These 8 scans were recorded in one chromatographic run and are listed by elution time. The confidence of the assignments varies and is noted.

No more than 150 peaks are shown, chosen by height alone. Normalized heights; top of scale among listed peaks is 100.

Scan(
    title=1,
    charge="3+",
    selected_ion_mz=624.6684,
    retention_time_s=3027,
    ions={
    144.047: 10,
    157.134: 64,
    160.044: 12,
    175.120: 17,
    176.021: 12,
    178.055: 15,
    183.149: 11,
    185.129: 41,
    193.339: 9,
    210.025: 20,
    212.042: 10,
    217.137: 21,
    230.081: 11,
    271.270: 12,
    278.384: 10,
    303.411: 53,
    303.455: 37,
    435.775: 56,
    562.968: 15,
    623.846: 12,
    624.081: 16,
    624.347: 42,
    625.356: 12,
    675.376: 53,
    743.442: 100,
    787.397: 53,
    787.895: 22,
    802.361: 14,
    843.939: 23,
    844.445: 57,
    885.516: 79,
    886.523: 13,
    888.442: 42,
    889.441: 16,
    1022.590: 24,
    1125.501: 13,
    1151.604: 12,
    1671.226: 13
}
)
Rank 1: ALLGNNHEHPLSSVVQR via the M+1 peak
Probability correct: 90%
Also possible: none in contention
Matched intensity: 40%; Protein: E3 SUMO-protein ligase RanBP2 (Dvir\GJ24715, B4M5G2); Precursor neutral mass: 1870.983 Da (M+1 peak); Order taken from the database: A1-L2, G4-H9, P10-L11, S12-Q16
Peak labels: 885.516 (y8); 157.134 (a2); 844.445 (y15^2+i); 675.376 (y6); 787.397 (y14^2); 185.129 (b2); 843.939 (y15^2); 787.895 (y14^2+i); 175.120 (y1); 886.523 (y8+i)

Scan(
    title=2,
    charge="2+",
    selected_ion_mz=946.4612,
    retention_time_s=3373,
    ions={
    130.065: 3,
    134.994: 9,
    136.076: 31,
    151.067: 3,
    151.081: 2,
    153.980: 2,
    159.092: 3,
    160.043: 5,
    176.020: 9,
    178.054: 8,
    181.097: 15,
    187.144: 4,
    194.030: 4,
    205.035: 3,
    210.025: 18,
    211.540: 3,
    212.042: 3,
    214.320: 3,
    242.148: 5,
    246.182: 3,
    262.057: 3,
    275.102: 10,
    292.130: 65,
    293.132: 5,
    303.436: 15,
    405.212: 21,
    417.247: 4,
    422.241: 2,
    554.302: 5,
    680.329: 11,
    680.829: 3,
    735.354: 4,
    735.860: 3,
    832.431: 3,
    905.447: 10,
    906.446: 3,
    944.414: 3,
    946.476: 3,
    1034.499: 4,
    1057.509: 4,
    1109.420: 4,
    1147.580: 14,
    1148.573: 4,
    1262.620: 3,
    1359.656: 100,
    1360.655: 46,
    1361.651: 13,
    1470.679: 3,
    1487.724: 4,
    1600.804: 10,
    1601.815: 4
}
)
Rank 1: YQLQPDIETSYHIER
Probability correct: 99%
Also possible: none in contention
Matched intensity: 74%; Precursor neutral mass: 1890.908 Da; Order taken from the database: Y1-Q2, T9-Y11, I13-R15
Peak labels: 1359.656 (y11); 292.130 (b2); 1360.655 (y11+i); 136.076 (imm. Y); 405.212 (b3); 1147.580 (y9); 1361.651 (y11+2i); 680.329 (y11^2); 275.102 (b2-NH3); 905.447 (y7); 1600.804 (y13); 293.132 (b2+i); 554.302 (y4); 242.148 (int QL); 1601.815 (y13+i); 1034.499 (y8); 1487.724 (y12); 417.247 (y3); 1148.573 (y9+i); 735.354 (y12-H2O^2); 1262.620 (y10); 735.860 (y12-H2O^2+i); 906.446 (y7+i); 1470.679 (y12-NH3); 680.829 (y11^2+i)

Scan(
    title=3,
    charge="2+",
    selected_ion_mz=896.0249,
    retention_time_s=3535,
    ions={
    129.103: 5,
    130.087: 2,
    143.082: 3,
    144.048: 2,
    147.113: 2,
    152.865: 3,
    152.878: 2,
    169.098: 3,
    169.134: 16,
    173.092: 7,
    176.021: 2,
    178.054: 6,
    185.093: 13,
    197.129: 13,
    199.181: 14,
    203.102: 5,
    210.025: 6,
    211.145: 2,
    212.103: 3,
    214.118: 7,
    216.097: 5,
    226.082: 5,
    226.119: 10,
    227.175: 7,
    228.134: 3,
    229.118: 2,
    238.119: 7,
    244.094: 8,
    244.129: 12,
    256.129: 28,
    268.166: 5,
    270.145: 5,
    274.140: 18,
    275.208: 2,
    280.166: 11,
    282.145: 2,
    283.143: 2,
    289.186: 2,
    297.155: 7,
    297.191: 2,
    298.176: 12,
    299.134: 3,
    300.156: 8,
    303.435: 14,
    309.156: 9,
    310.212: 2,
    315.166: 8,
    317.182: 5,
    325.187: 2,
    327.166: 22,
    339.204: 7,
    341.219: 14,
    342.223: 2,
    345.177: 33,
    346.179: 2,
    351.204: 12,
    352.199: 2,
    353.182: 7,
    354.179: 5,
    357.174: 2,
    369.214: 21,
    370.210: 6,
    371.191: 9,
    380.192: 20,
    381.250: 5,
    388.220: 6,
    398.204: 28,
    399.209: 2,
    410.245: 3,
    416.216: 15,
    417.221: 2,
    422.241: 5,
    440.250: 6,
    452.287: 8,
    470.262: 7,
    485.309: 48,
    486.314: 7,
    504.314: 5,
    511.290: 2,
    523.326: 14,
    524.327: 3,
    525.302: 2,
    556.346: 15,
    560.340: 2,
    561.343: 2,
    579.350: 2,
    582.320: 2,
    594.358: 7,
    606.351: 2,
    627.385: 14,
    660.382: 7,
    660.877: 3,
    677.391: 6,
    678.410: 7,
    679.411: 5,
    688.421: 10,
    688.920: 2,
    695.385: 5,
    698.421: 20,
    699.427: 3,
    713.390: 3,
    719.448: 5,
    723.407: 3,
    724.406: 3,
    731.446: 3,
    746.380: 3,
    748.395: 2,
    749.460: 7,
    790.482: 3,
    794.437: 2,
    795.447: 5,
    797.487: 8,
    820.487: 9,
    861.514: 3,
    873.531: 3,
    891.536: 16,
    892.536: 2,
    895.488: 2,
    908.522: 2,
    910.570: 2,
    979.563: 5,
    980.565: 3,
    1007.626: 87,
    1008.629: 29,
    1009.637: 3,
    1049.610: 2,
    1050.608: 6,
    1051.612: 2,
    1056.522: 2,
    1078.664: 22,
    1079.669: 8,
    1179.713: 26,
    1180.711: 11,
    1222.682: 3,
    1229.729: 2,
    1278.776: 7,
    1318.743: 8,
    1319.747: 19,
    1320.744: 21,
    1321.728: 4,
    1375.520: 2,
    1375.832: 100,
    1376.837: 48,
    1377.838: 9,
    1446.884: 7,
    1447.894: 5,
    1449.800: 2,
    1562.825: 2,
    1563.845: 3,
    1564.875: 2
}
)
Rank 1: TTAAAPVTAPLVAAAPVAAK
Probability correct: 99%
Also possible: none in contention
Matched intensity: 66%; Precursor neutral mass: 1790.035 Da; Order taken from the database: P16-V17
Peak labels: 1375.832 (y15); 1007.626 (y11); 1376.837 (y15+i); 485.309 (y5); 345.177 (b4); 1008.629 (y11+i); 398.204 (b5-H2O); 256.129 (b3-H2O); 1179.713 (y13); 327.166 (b4-H2O); 1078.664 (y12); 369.214 (int APVT); 698.421 (y8); 274.140 (b3); 169.134 (int PV-CO); 556.346 (y6); 416.216 (b5); 523.326 (int PLVAAA); 627.385 (y7); 185.093 (b2-H2O); 197.129 (int PV); 298.176 (int PVT); 244.129 (int TAA); 1180.711 (y13+i); 280.166 (int PVT-H2O); 226.119 (int TAA-H2O); 688.421 (y15^2); 1377.838 (y15+2i); 452.287 (int PLVAA); 797.487 (y9); 1079.669 (y12+i); 315.166 (int TAAA); 214.118 (int AAA); 173.092 (int TA); 486.314 (y5+i); 1446.884 (y16); 339.204 (int AAPV); 1278.776 (y14); 388.220 (a5); 129.103 (y1-H2O); 268.166 (int APV); 203.102 (b2); 1447.894 (y16+i); 381.250 (int APLV); 317.182 (a4); 270.145 (int TAP); 504.314 (y11^2); 524.327 (int PLVAAA+i); 169.098 (int AP); 1009.637 (y11+2i); 699.427 (y8+i); 143.082 (int AA); 713.390 (b8); 346.179 (b4+i); 211.145 (int PL); 289.186 (y3); 399.209 (b5-H2O+i); 688.920 (y15^2+i); 579.350 (int PVTAPL); 310.212 (int PLV); 147.113 (y1); 910.570 (y10); 417.221 (b5+i); 130.087 (y1-NH3)

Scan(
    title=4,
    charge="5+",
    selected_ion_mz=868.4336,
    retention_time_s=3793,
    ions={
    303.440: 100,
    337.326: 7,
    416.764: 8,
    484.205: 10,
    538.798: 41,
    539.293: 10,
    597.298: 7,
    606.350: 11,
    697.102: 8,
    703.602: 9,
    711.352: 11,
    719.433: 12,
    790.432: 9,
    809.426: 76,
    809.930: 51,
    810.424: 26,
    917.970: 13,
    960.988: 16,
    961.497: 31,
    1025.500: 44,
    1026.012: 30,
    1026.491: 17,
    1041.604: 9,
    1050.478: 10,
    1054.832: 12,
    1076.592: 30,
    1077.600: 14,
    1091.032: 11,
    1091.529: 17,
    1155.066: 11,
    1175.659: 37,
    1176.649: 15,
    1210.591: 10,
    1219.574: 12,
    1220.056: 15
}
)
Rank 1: RHAQLLLEDVPEEQLQQQMESSEPVVTSQTDTRMNLR via the M+2 peak
Probability correct: 70%
Also possible: RHAQLLLEDVPEEQLQQ(+0.98)QMESSEPVVTSQTDTRMNLR via the M+1 peak (confidence 10%); RHAQLLLEDVPEEQLQQQ(+0.98)MESSEPVVTSQTDTRMNLR via the M+1 peak (confidence 5%)
The 1 Da shift has two readings: isotope or deamidation.
Precursor neutral mass: 4337.132 Da (M+2 peak)
Peak labels (first sequence): 809.426 (y14^2); 809.930 (y14^2+i); 1025.500 (y18^2); 538.798 (b9^2); 1175.659 (b10); 961.497 (y17^2+i); 1076.592 (b9); 1091.529 (y19^2+i); 960.988 (y17^2); 1077.600 (b9+i); 719.433 (b6); 1091.032 (y19^2); 606.350 (b5); 484.205 (int PEEQ); 790.432 (y6); 416.764 (b7^2)

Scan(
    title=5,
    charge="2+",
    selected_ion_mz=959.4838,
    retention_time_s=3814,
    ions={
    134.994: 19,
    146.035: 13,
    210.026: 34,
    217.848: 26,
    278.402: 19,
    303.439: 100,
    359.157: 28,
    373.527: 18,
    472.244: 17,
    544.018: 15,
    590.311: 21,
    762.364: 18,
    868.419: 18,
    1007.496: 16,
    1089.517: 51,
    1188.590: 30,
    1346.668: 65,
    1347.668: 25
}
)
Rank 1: SAAELVSAVNAAAGDSLGADK via the M+1 peak
Probability correct: 90%
Also possible: none in contention
Matched intensity: 48%; Precursor neutral mass: 1916.953 Da (M+1 peak); Order taken from the database: S1-E4, S7-A8, N10-A13, G14-D15, S16-K21
Peak labels: 1346.668 (y15); 1089.517 (y12); 1188.590 (y13); 359.157 (b4); 1347.668 (y15+i); 590.311 (y6); 762.364 (y8); 472.244 (b5)

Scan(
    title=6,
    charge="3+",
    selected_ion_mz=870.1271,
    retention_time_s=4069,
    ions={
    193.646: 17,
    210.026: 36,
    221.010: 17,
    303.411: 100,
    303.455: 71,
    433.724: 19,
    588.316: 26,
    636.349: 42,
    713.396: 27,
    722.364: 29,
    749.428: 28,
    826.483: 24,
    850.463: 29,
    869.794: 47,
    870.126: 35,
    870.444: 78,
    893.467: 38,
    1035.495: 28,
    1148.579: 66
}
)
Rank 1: NRESLIIQTFKELNAQFGTQNR via the M+1 peak
Probability correct: 60%
Also possible: none in contention
Precursor neutral mass: 2607.359 Da (M+1 peak)
Peak labels: 1148.579 (y10); 869.794 (precursor^3); 870.126 (precursor^3+i); 722.364 (y6); 1035.495 (y9); 713.396 (b6); 826.483 (b7)

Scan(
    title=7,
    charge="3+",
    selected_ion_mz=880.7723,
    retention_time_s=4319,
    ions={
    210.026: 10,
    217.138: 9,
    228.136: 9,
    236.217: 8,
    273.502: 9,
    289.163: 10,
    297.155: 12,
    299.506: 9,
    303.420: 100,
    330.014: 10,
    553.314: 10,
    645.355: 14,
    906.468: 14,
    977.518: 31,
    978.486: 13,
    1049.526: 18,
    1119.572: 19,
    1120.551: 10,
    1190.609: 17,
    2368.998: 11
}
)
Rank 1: INSVEGQDYLKAMAAAANFAWVNR via the M+1 peak
Probability correct: 60%
Also possible: INSVEGQ(+0.98)DYLKAMAAAANFAWVNR (confidence 30%)
The 1 Da shift has two readings: isotope or deamidation.
Protein: RNA-splicing ligase RtcB homolog (Dvir\GJ18257, B4M963); Precursor neutral mass: 2639.295 Da (M+1 peak)
Peak labels (first sequence): 977.518 (y8); 1119.572 (y10); 1190.609 (y11); 645.355 (y5); 906.468 (y7); 297.155 (b3-H2O); 289.163 (y2); 228.136 (b2)

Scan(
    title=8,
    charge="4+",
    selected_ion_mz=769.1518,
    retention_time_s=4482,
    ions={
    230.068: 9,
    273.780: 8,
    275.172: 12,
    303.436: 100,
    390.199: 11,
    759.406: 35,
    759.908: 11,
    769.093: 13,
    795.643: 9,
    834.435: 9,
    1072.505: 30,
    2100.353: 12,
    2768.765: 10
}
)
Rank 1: DLTQDKLEELEQIVMDSAKAQAIIDAGK via the M+1 peak
Probability correct: 60%
Also possible: none in contention
Precursor neutral mass: 3072.578 Da (M+1 peak)
Peak labels: 759.406 (y15^2); 1072.505 (b9); 275.172 (y3); 759.908 (y15^2+i); 390.199 (y4)

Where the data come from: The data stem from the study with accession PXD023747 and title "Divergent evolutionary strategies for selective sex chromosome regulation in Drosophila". Sample species: Drosophila virilis. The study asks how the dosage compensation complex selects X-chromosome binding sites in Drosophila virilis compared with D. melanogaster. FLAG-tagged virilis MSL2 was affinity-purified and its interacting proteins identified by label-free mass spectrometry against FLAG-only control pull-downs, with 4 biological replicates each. Recorded for this sample: treatment: FLAG pull-down of MSL2vir-FLAG; extract: anti-FLAG affinity purification, on-bead tryptic digest. enzyme=trypsin. MS2 spectra: HCD, acquired on Q Exactive HF.